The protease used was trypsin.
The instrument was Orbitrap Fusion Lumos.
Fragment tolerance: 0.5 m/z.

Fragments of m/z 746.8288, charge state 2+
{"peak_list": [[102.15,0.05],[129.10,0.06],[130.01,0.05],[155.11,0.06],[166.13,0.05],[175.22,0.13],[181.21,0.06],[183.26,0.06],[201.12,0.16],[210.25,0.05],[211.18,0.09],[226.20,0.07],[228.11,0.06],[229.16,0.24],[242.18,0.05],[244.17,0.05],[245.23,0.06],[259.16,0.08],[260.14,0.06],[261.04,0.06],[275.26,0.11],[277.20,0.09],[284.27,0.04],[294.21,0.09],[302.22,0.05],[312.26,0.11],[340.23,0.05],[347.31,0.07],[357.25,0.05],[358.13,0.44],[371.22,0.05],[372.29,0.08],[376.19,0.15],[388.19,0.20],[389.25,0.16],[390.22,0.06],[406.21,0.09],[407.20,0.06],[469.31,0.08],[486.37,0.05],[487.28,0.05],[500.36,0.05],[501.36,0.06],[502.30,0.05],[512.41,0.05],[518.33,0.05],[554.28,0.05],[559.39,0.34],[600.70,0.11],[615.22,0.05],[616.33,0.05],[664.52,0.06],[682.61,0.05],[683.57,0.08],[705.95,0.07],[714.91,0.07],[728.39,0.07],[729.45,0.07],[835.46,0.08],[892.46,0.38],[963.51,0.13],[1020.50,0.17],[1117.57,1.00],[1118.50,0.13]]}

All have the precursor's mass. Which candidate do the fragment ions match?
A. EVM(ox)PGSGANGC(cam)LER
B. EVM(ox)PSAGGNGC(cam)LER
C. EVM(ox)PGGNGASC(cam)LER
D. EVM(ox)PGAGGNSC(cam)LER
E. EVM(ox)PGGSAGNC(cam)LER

Answer: D

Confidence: firm, 99%
Peak identities:
ion	m/z
a1+	102.15
y1+	175.22
a2+	201.12
b2-H2O+	211.18
b2+	229.16
b3-H2O+	358.13
b3+	376.19
b5-H2O+	512.41
y11++	559.39
y7+	835.46
y8+	892.46
y9+	963.51
y10+	1020.50
y11+	1117.57
y11+ iso1	1118.50